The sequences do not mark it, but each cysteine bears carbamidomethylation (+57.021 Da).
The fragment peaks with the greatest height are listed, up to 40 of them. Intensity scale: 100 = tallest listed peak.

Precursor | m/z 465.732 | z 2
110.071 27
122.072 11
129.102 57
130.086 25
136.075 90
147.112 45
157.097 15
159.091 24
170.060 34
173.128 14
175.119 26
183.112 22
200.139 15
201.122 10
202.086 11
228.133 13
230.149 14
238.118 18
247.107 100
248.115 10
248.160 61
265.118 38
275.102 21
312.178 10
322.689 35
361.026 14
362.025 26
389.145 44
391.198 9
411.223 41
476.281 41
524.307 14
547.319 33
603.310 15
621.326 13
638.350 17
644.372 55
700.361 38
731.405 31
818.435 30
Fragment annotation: 136.075 imm Y, 248.160 y(2), 129.102 y(1)-H2O, 147.112 y(1), 389.145 b(3)-H2O, 411.223 y(3), 265.118 a(2), 130.086 y(1)-NH3, 275.102 b(2)-H2O, 638.350 y(5), 230.149 y(2)-H2O, 524.307 y(4), 621.326 y(5)-NH3, 391.198 internal-YNL
Top candidate: EYNLYTK
Assignment confidence: 99%
Alternatives: none
Mods: none; Molecular formula: C43H63N9O14; Explained intensity: 42%; Backbone bonds with an ion: 5 of 6; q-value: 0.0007; Measured neutral mass: 929.449 Da; Order taken from the database: E1-Y2

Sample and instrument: The enzyme used for digestion was trypsin. MS2 spectra: HCD, acquired on Q Exactive.